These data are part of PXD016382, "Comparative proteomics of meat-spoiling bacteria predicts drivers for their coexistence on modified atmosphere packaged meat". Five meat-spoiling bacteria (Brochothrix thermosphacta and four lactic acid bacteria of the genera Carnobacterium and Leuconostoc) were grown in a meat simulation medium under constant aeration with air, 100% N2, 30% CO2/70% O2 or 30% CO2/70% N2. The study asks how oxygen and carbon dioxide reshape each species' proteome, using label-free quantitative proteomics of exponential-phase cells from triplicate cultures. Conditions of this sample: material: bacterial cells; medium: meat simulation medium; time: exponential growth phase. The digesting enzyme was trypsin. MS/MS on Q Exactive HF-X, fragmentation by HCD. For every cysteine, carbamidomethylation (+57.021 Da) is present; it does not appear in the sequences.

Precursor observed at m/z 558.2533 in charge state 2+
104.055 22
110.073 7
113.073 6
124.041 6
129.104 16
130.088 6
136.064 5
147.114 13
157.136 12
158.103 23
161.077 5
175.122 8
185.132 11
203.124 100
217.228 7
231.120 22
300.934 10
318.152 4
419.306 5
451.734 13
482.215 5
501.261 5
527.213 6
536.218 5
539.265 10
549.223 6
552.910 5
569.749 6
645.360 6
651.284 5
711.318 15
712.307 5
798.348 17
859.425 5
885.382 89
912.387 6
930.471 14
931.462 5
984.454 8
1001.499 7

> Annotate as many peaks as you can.
175.122 → y1
539.265 → y4
711.318 → y6
798.348 → y7
885.382 → y8
984.454 → y9
231.120 → b2
318.152 → b3
203.124 → a2
104.055 → imm M

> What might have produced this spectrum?
MVSSGDNYSR
ID confidence: 0.99

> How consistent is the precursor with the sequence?
The calculated m/z comes out at 558.2429, for an error of +18.6 ppm.

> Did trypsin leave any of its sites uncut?
No missed cleavages.

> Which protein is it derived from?
TetR/AcrR family transcriptional regulator (CNY62_04885, A0A1D2KM50, Brochothrix thermosphacta), residues 159 to 168; the same sequence is also encoded elsewhere (other genes: 1).